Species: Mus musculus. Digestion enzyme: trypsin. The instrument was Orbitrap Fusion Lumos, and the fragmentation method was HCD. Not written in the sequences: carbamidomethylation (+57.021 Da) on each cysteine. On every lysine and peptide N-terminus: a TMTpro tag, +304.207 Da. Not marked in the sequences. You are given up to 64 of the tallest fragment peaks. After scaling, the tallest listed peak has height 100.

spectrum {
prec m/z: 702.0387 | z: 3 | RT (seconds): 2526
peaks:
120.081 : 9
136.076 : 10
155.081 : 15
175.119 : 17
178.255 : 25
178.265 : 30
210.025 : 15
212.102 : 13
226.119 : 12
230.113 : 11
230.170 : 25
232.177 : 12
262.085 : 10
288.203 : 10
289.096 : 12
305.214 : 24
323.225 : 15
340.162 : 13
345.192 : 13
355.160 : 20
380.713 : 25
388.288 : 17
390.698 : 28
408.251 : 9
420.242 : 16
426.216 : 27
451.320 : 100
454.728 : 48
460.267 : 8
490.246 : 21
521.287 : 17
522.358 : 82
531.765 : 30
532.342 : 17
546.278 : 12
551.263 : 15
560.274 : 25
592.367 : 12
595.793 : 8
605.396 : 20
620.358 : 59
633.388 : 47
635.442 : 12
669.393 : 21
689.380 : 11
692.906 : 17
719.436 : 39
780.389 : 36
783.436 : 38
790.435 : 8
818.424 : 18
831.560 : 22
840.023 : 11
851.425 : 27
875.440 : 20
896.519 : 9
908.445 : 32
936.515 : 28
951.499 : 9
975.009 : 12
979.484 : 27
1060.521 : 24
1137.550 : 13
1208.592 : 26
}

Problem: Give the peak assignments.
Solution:
GAT-H2O internal: 212.102
GAT internal: 230.113
CAG internal: 289.096
cleaved tag: 305.214
b1: 420.242
y1: 451.320
b2: 521.287
y2: 522.358
a3: 592.367
y3-CH4SO: 605.396
b3: 620.358
y3: 669.393
y4-CH4SO: 719.436
b4: 780.389
y4: 783.436
b5: 851.425
y5: 896.519
b6: 908.445
b7: 979.484
b9: 1137.550
b10: 1208.592

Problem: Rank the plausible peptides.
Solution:
1) DTVCAGATGAINM[Oxidation]AK (99%)